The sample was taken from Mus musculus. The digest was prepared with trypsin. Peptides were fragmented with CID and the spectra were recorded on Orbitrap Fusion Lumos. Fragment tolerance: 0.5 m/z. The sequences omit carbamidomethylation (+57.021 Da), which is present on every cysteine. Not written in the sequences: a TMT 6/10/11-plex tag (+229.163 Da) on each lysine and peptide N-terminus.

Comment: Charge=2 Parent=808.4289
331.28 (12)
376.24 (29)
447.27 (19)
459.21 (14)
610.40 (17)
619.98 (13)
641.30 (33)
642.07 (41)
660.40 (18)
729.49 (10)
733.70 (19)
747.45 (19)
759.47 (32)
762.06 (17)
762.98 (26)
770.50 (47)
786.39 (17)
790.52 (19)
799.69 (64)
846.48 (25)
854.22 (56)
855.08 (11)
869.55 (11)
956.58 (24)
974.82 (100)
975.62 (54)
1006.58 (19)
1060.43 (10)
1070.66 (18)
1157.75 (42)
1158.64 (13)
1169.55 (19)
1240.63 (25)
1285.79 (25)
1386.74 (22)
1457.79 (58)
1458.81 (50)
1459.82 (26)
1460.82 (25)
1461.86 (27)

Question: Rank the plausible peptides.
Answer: {"TQSNSVCYAK": "99%"}

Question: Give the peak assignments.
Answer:
331.28 b1
376.24 y1
447.27 y2
459.21 b2
610.40 y3
660.40 b4
729.49 b5-H2O
747.45 b5
770.50 y4
799.69 p-H2O 2+
846.48 b6
869.55 y5
956.58 y6
1006.58 b7
1070.66 y7
1157.75 y8
1158.64 y8 M+1
1169.55 b8
1240.63 b9
1285.79 y9

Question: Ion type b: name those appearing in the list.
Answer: b1, b2, b4, b5, b6, b7, b8 and b9.

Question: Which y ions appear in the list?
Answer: y1, y2, y3, y4, y5, y6, y7, y8 and y9.